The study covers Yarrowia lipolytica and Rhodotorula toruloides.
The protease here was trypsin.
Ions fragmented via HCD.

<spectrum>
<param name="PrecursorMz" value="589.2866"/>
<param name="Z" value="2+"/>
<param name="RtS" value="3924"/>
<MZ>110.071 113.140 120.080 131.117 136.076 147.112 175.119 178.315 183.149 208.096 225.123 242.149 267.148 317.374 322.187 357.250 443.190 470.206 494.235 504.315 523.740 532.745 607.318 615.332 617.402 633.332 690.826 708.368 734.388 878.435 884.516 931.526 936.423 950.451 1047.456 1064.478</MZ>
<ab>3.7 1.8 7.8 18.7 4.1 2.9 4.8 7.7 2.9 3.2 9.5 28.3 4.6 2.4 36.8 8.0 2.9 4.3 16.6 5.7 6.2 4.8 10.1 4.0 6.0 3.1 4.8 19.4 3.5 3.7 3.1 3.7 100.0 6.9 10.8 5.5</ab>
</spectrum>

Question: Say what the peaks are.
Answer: 175.119 is y1+, 322.187 is y2+, 494.235 is y4+, 607.318 is y5+, 708.368 is y6+, 936.423 is y7+, 1064.478 is y8+, 532.745 is y8++, 242.149 is b2+, 470.206 is b3+, 1047.456 is y8-NH3+, 523.740 is y8-H2O++, 225.123 is b2-NH3+, 120.080 is immonium F

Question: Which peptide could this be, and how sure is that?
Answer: LQC[Nethylmaleimide]TLGDFR
Estimated confidence: 99%
Lower-ranked matches: none in contention